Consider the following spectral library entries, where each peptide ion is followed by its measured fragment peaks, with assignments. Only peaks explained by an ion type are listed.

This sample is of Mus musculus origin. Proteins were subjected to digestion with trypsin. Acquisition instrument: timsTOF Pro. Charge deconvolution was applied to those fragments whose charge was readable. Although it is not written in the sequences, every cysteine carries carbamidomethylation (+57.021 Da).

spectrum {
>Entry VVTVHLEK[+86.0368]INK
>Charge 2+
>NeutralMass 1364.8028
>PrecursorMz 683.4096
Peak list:
633.872(2.42%) y10²⁺
649.403(1.16%) b6
717.408(1.84%) y5
778.440(1.15%) b7
830.500(1.26%) y6
831.499(1.33%) y6 iso1
967.556(6.06%) y7
992.585(1.02%) b8
1105.659(1.59%) b9
1167.676(5.29%) y9
1365.812(100.00%) parent
}
Assignment confidence: 90%

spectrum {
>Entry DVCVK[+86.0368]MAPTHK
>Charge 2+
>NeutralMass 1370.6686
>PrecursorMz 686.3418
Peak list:
375.132(3.45%) b3
474.200(1.45%) b4
482.273(7.17%) y4
553.307(6.20%) y5
684.349(6.70%) y6
688.336(4.01%) b5
791.379(1.28%) a6
819.372(2.17%) b6
890.407(3.67%) b7
898.486(8.13%) y7
997.542(1.73%) y8
1157.580(12.06%) y9
1371.682(100.00%) parent
}
Assignment confidence: 90%